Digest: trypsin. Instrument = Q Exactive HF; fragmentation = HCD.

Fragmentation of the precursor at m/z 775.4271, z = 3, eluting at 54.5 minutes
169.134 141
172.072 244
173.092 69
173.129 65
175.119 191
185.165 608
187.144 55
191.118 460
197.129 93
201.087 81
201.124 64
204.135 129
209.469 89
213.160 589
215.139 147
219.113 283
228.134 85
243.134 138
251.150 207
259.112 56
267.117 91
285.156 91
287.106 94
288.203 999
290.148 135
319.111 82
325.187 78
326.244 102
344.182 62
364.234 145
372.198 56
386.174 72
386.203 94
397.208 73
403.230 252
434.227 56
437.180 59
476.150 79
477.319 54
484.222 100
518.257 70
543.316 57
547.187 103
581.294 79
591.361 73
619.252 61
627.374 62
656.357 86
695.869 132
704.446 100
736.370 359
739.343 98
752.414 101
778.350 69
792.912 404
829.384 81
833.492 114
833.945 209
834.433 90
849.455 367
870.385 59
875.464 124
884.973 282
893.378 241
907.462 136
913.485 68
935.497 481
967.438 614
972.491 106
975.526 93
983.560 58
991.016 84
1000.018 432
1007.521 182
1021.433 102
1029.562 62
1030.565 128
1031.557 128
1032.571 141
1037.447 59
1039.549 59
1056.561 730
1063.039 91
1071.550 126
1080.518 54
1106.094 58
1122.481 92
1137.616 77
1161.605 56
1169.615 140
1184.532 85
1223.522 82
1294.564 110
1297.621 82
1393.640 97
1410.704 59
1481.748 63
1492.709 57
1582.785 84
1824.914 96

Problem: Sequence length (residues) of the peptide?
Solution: 20 residues long.

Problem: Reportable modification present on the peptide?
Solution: Yes, namely carbamidomethylation on C9 and deamidation on N17.

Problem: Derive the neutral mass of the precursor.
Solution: 2323.259 Da, found by subtracting 1.00728 from the m/z and multiplying the difference by 3.

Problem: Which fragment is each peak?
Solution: 173.092: internal TA; 175.119: y1+; 185.165: a2+; 213.160: b2+; 215.139: internal LE-CO; 243.134: internal LE; 288.203: y2+; 326.244: b3+; 344.182: internal LET; 386.203: y3-NH3+; 403.230: y3+; 518.257: y4+; 627.374: b6+; 656.357: y11++; 736.370: y12++; 792.912: y13++; 849.455: y14++; 884.973: y15++; 935.497: y16++; 983.560: y8+; 991.016: y17-H2O++; 1000.018: y17++; 1056.561: y18++; 1106.094: y19++

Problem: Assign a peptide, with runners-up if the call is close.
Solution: IVLETALIC(+57.02)AQEPLRVN(+0.98)DLR
Estimated confidence: 99%